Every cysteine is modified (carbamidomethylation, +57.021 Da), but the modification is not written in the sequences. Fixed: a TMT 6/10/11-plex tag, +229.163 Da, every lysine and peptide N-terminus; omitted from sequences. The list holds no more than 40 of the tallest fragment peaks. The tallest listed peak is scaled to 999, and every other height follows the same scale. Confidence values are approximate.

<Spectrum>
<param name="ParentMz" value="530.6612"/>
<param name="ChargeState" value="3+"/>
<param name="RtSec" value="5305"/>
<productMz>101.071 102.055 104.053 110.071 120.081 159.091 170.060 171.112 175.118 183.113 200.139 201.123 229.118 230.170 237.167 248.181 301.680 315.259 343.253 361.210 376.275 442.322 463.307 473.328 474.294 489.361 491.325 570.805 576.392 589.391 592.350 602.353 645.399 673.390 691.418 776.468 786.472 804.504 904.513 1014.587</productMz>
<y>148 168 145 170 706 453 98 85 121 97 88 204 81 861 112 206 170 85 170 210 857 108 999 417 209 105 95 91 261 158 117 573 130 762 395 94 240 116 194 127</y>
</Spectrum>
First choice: MLQALLDISK - confident, 99%
Chemical formula: C66[13C]8H130N14[15N]2O19S
Share of listed intensity explained: 62%
Bonds covered: 9 of 9
Protein: Microsomal triglyceride transfer protein (MTTP, I3KAW4)
Observed mass: 1588.962 Da
Assignments:
* 101.071 = imm(Q)
* 104.053 = imm(M)
* 183.113 = internal IS-H2O
* 201.123 = internal IS
* 229.118 = internal LD
* 230.170 = cleaved tag
* 361.210 = b(1)
* 376.275 = y(1)
* 463.307 = y(2)
* 474.294 = b(2)
* 576.392 = y(3)
* 602.353 = b(3)
* 645.399 = a(4)
* 673.390 = b(4)
* 691.418 = y(4)
* 786.472 = b(5)
* 804.504 = y(5)
* 1014.587 = b(7)

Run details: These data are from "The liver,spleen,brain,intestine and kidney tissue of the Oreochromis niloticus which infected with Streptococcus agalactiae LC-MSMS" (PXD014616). This one is from Oreochromis niloticus niloticus. Conditions of this sample: fraction: 10. The protein sample was treated with trypsin for digestion. MS/MS on Q Exactive, fragmentation by HCD.